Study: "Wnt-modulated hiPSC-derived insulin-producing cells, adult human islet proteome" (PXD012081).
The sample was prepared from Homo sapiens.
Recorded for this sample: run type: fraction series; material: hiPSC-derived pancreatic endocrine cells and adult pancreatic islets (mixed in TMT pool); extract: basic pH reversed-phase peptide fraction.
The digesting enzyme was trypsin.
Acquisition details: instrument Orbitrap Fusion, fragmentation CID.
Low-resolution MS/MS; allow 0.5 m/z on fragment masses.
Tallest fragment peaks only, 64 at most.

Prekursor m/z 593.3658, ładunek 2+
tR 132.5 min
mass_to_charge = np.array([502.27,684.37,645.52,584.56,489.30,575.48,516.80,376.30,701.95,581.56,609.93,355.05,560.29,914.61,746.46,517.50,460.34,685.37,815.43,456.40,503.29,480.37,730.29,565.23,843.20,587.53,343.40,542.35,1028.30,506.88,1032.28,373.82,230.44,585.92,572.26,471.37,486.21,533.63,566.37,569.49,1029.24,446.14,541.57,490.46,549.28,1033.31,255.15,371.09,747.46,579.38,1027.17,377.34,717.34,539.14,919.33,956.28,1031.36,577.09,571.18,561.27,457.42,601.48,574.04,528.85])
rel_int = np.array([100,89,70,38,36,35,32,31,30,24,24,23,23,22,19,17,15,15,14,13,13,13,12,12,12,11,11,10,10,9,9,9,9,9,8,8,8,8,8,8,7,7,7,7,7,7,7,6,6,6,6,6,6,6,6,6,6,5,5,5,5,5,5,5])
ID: (tmt)-LLIDMVPR (high, 99%)
Modified residues: a TMT 6/10/11-plex tag on the N-terminus
Formula: C51[13C]4H97N12[15N]O13S
Precursor error: +1.4 ppm
Explained intensity: 34%
Cleavages seen: 5 of 7
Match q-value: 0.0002
From protein: Transmembrane protein 163 (TMEM163, Q8TC26)
Location: 271-278
Order taken from the database: L1-L2, P7-R8
Peak identities:
y2-NH3	255.15
y3	371.09
b2	456.40
b2 isotope	457.42
y4	502.27
y4 isotope	503.29
b3	569.49
p-H2O++	584.56
b4	684.37
b4 isotope	685.37
y6	730.29
b5	815.43
b6	914.61